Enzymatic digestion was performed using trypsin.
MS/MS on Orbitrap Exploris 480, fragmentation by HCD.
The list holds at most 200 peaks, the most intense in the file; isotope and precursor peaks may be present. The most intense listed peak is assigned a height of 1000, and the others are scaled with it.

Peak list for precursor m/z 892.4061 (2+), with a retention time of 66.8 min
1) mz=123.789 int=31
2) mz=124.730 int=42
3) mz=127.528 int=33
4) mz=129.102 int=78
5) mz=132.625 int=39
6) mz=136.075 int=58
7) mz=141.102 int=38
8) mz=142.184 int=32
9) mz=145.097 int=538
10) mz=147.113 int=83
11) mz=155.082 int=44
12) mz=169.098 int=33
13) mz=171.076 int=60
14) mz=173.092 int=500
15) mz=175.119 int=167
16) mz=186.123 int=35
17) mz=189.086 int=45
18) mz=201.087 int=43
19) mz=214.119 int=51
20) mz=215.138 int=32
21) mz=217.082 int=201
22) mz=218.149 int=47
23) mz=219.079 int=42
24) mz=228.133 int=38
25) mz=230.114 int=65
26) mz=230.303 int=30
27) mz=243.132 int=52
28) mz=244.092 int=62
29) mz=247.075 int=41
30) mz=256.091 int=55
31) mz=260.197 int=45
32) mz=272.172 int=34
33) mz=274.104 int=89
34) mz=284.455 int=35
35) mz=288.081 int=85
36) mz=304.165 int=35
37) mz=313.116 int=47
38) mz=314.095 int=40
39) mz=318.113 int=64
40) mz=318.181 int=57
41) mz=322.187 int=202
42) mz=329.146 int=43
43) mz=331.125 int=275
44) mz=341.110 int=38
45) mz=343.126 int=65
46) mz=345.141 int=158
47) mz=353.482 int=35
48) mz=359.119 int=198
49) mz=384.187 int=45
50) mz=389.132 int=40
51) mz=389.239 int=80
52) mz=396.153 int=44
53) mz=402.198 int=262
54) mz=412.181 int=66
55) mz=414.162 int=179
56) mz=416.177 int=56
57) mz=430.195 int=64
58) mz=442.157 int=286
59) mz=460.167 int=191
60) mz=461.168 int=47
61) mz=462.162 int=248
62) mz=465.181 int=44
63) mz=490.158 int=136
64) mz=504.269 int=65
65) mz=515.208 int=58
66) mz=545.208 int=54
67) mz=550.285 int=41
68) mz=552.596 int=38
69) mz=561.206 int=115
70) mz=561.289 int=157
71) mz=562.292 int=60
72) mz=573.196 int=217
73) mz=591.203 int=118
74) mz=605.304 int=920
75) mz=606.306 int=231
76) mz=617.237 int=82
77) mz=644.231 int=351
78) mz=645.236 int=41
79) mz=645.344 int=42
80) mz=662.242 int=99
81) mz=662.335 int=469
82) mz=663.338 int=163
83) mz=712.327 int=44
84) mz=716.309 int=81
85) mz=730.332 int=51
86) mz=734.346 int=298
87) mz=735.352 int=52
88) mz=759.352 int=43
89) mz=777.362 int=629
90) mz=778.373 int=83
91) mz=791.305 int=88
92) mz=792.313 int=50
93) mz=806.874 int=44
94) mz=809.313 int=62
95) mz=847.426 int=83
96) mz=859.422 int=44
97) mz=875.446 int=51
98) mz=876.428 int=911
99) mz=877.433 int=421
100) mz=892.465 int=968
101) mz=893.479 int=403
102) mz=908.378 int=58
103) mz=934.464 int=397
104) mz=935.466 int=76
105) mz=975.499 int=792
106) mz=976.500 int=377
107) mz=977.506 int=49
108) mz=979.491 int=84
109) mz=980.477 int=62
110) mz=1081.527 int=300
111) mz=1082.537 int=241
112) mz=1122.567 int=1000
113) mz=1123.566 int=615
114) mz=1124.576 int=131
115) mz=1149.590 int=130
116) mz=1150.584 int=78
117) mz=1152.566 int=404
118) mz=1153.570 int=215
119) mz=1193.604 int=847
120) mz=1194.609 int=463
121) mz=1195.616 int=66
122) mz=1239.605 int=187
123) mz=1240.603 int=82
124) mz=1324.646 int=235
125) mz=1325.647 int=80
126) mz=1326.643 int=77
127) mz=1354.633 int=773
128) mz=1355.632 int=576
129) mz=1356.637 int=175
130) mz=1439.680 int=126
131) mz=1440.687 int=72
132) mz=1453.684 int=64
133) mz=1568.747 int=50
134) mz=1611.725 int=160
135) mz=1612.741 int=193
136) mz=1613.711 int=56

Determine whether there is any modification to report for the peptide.
Modifications to report: none.

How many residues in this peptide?
The peptide is 17 residues long.

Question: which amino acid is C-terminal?
Lysine, i.e. K.

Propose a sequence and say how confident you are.
1. TAGDDMAFVVDTGDEIK | 99%

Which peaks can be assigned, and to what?
ion	m/z
y1-H2O	129.102
a2	145.097
y1	147.113
b2-H2O	155.082
b2	173.092
internal-DT-CO	189.086
internal-EI-CO	215.138
internal-DT	217.082
internal-DM-CO	219.079
b3	230.114
internal-EI	243.132
internal-AGD	244.092
internal-DM	247.075
internal-DTG-H2O	256.091
y2	260.197
internal-DTG	274.104
internal-GDD	288.081
internal-DMA	318.113
internal-AFV	318.181
b4	345.141
internal-AGDD	359.119
internal-DTGD	389.132
y3	389.239
b5-H2O	442.157
b5	460.167
b5 13C	461.168
internal-DMAF	465.181
y4	504.269
y5	561.289
y5 13C	562.292
b6-H2O	573.196
b6	591.203
b7-H2O	644.231
b7-H2O 13C	645.236
b7	662.242
y6	662.335
y6 13C	663.338
y7-H2O	759.352
y7	777.362
b8-H2O	791.305
b8-H2O 13C	792.313
b8	809.313
y8	876.428
y8 13C	877.433
b9	908.378
y9	975.499
y9 13C	976.500
y9 13C2	977.506
y10	1122.567
y10 13C	1123.566
y10 13C2	1124.576
y11	1193.604
y11 13C	1194.609
y11 13C2	1195.616
y12	1324.646
y12 13C	1325.647
y12 13C2	1326.643
y13	1439.680
y13 13C	1440.687
y15	1611.725
y15 13C	1612.741

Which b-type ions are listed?
b2, b3, b4, b5, b6, b7, b8 and b9.

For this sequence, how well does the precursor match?
From the calculated m/z, 892.4064, an error of -0.3 ppm follows.